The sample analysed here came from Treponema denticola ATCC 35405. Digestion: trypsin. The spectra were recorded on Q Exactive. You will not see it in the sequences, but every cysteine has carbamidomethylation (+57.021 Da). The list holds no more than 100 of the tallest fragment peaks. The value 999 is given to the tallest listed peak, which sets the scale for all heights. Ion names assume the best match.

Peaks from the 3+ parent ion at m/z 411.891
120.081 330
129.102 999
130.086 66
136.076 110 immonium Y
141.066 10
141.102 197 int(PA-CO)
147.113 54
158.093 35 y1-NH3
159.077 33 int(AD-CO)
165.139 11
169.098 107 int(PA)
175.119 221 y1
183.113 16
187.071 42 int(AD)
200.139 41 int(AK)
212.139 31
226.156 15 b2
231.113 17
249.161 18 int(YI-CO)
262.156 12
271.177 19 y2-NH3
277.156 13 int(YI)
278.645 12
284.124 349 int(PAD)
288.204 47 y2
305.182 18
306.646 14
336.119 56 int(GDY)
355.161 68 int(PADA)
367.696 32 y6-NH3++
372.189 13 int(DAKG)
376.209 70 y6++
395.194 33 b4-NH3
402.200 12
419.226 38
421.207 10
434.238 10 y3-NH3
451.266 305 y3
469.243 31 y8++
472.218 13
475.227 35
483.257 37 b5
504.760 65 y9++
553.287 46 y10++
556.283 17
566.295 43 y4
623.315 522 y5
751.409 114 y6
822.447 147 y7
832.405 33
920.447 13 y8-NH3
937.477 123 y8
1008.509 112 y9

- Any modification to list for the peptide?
  No, there is none to report.

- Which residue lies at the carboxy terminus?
  Arginine (R)

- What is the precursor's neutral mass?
  The calculation (m/z − 1.00728) × 3 returns 1232.651 Da.

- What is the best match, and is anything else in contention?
  #1 KPADAKGDYIR - near certain, 99%

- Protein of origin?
  Large ribosomal subunit protein uL1 (rplA, Q73JJ4), residues 196 to 206.